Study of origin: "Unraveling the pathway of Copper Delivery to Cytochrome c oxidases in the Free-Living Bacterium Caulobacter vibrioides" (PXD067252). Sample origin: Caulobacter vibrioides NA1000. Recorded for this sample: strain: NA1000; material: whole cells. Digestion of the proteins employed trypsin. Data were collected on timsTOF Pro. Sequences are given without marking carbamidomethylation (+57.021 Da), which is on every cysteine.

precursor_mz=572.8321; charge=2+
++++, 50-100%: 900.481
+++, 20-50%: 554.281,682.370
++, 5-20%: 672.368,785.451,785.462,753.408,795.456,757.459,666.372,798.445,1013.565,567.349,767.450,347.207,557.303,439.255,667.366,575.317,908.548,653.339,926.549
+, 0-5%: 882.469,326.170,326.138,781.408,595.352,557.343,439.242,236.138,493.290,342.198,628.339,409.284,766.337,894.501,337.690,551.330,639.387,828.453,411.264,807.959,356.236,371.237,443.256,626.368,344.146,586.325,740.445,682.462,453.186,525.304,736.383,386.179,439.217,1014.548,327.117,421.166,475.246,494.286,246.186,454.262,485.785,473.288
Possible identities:
#1 FAKPLDLDLL, probability 99%
Modified residues: none; Molecular formula: C55H89N11O15; Calculated mass: 1143.6540 Da; Precursor mass error: -3.8 ppm; Bonds covered: 7 of 9; Protein's organism: Caulobacter vibrioides; Observed mass: 1143.650 Da; Termini: one end was not made by the enzyme; Residues the ladder does not order: F1-A2, P4-L5
Fragment assignments: {"int(PLD)": 326.170, "y3-18": 342.198, "int(DLD)": 344.146, "b3": 347.207, "int(PLDL)": 439.255, "int(KPLD)": 454.262, "y4": 473.288, "int(PLDLD)": 554.281, "b5": 557.343, "int(PLDLDL)": 667.366, "b6": 672.368, "a7": 757.459, "b7-18": 767.450, "b7": 785.451, "b8-18": 882.469, "b8": 900.481, "y8-18": 908.548, "y8": 926.549, "b9": 1013.565}